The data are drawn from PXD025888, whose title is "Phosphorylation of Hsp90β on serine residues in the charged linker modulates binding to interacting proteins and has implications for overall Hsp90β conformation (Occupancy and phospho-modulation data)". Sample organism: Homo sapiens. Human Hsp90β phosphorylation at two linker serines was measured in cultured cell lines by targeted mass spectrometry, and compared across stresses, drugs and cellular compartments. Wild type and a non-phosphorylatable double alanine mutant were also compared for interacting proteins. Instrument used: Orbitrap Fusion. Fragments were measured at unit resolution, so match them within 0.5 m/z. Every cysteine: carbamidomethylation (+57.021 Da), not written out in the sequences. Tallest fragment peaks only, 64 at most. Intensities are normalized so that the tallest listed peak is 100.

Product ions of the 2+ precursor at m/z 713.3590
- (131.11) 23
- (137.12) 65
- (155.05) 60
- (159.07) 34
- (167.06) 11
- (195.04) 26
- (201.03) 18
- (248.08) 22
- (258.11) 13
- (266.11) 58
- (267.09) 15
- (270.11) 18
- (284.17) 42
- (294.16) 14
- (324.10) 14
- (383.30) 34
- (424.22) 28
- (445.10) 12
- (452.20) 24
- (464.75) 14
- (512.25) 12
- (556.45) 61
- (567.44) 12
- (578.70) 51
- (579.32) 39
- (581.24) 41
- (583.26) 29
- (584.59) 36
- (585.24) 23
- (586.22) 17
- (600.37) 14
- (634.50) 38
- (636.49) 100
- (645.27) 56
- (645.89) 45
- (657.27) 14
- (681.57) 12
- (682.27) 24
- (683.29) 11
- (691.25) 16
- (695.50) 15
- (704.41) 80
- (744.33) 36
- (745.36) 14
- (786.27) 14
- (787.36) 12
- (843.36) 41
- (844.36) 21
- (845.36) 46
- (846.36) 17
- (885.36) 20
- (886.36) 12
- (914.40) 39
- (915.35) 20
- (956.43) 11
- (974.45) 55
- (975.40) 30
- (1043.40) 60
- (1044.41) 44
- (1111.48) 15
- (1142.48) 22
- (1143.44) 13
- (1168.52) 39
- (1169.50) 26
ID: SAVGHEYVAEVEK(+8)
Posterior probability: 0.99
PTMs: a heavy SILAC label on K13; Monoisotopic mass: 1424.7027 Da; Error: +0.5 ppm; Taxon: Homo sapiens; Measured neutral mass: 1424.703 Da; Order not shown by the fragments: S1-A2
Assignments: 131.11 [a2], 137.12 [y1-H2O], 155.05 [y1], 159.07 [b2], 258.11 [b3], 284.17 [y2], 383.30 [y3], 424.22 [a5], 452.20 [b5], 512.25 [y4], 556.45 [y9++], 581.24 [b6], 583.26 [y5], 634.50 [y11++], 636.49 [b12++], 682.27 [y6], 683.29 [y6 13C], 704.41 [precursor-H2O++], 744.33 [b7], 745.36 [b7 13C], 843.36 [b8], 844.36 [b8 13C], 845.36 [y7], 846.36 [y7 13C], 914.40 [b9], 915.35 [b9 13C], 956.43 [y8-H2O], 974.45 [y8], 975.40 [y8 13C], 1043.40 [b10], 1044.41 [b10 13C], 1111.48 [y9], 1142.48 [b11], 1143.44 [b11 13C], 1168.52 [y10], 1169.50 [y10 13C]